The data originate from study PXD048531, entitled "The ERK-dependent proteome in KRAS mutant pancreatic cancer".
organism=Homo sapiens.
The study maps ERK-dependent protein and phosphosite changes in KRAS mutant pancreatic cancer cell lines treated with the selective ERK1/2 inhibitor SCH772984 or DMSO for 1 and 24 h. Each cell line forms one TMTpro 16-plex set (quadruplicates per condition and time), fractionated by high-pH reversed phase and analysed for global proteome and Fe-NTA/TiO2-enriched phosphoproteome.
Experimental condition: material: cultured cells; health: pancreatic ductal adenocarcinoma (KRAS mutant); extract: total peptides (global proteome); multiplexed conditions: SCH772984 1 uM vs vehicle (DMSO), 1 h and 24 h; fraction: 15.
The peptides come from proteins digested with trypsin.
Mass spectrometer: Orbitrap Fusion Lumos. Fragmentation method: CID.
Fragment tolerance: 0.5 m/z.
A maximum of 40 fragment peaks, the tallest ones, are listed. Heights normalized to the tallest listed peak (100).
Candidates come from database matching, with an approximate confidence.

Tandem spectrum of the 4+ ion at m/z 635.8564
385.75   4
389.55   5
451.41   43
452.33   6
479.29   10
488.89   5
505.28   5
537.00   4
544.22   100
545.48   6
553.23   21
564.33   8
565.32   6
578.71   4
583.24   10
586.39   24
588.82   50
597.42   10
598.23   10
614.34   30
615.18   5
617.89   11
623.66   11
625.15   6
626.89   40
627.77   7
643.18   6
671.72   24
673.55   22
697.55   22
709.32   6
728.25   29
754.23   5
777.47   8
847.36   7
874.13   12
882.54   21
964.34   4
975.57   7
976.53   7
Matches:
- [TMTpro]-LAALPENPPAIDWAYYK[TMTpro]	90%
Modified residues: a TMTpro tag on the N-terminus and a TMTpro tag on K17 | Chemical formula: C109[13C]14H184N22[15N]4O31 | Precursor mass error: -0.3 ppm | Share of listed intensity explained: 25% | Cleavages seen: 5 of 16 | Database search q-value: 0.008 | From protein: ATP synthase peripheral stalk subunit d, mitochondrial (ATP5PD, O75947) | Residues: 42-58 | Protein's organism: Homo sapiens | Precursor neutral mass: 2539.396 Da | Residues whose order the peaks leave open: L1-L4, P5-D12, W13-A14
Peak identities: 451.41 -> y1 | 614.34 -> y2 | 777.47 -> y3 | 673.55 -> b4 | 754.23 -> b12^2 | 882.54 -> b14^2 | 964.34 -> b15^2 | 597.42 -> y2-NH3 | 452.33 -> y1 M+1 | 615.18 -> y2 M+1